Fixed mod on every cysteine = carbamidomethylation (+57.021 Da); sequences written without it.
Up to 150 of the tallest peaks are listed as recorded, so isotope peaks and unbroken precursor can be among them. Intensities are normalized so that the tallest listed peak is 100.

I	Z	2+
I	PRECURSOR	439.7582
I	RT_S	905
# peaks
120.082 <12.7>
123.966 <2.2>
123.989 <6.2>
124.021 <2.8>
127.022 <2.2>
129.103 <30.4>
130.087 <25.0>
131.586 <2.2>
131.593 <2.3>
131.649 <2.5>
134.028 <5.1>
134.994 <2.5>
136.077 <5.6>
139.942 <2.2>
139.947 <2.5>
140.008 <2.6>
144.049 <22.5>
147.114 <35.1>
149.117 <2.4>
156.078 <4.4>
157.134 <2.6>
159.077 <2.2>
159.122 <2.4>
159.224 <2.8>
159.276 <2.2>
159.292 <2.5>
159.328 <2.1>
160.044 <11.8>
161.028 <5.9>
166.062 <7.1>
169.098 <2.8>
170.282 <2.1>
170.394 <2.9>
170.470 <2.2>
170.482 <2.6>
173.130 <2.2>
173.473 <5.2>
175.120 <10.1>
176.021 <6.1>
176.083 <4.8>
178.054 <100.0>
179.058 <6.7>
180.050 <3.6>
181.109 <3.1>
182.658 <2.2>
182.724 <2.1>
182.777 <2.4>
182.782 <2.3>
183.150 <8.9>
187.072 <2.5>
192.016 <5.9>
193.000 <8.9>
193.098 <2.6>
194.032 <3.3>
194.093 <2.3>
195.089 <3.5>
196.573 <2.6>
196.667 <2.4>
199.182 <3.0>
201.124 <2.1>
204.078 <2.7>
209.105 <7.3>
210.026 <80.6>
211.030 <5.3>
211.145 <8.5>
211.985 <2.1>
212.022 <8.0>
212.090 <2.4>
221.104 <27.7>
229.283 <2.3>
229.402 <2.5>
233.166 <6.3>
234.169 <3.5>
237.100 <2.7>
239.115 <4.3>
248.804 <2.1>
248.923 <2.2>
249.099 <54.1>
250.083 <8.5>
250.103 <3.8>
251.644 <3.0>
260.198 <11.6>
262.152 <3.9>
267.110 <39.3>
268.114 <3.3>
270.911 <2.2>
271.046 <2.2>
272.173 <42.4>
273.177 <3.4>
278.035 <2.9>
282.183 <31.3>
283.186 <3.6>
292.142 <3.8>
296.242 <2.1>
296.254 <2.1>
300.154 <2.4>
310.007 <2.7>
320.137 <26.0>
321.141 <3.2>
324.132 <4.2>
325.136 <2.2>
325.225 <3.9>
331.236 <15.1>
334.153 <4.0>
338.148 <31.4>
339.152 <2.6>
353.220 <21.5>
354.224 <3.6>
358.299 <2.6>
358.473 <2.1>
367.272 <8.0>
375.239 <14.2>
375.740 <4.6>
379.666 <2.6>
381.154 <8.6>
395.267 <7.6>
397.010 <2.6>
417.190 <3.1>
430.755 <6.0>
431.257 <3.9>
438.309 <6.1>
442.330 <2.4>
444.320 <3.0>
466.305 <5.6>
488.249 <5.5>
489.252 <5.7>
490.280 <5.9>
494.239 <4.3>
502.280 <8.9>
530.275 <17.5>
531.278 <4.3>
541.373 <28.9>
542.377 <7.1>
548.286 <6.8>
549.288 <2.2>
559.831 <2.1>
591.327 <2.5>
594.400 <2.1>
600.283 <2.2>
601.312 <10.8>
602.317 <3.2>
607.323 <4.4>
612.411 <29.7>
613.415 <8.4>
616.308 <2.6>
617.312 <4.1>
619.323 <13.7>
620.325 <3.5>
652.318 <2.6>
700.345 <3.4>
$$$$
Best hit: EHAPIAIK
Match probability: 0.99
Modified residues: none | Molecular formula: C40H67N11O11 | Calculated mass: 877.5022 Da | Bond coverage: 7 of 7 | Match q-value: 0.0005 | From protein: 3-isopropylmalate dehydratase small subunit (leuD, Q1Q105) | Protein positions: 66-73 | Organism: Kuenenia stuttgartiensis | Stretches of unproven order: none
Peak annotations: 147.114 -> y1 +K | 260.198 -> y2 +I | 331.236 -> y3 +A | 444.320 -> y4 +I | 541.373 -> y5 +P | 612.411 -> y6 +A | 375.239 -> y7 2+ +H | 267.110 -> b2 +EH | 338.148 -> b3 +A | 548.286 -> b5 +PI | 619.323 -> b6 +A | 129.103 -> y1-H2O | 130.087 -> y1-NH3 | 249.099 -> b2-H2O | 320.137 -> b3-H2O | 417.190 -> b4-H2O | 530.275 -> b5-H2O | 601.312 -> b6-H2O | 239.115 -> a2 | 591.327 -> a6 | 430.755 -> precursor-H2O 2+ | 282.183 -> int(API) | 353.220 -> int(APIA) | 395.267 -> int(PIAI) | 250.103 -> b2-H2O 13C | 268.114 -> b2 13C | 283.186 -> int(API) 13C | 321.141 -> b3-H2O 13C | 339.152 -> b3 13C | 354.224 -> int(APIA) 13C | 375.740 -> y7 2+ 13C | 431.257 -> precursor-H2O 2+ 13C | 531.278 -> b5-H2O 13C | 542.377 -> y5 13C | 549.288 -> b5 13C | 602.317 -> b6-H2O 13C | 613.415 -> y6 13C | 620.325 -> b6 13C

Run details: Taxon: Candidatus Kuenenia stuttgartensis. Recorded for this sample: run type: fraction series; strain: CSTR1; material: cell extract; extract: size exclusion fraction F17 (0.5 mL); fraction: F17. For digestion, trypsin was used. These are HCD spectra acquired on Orbitrap Fusion.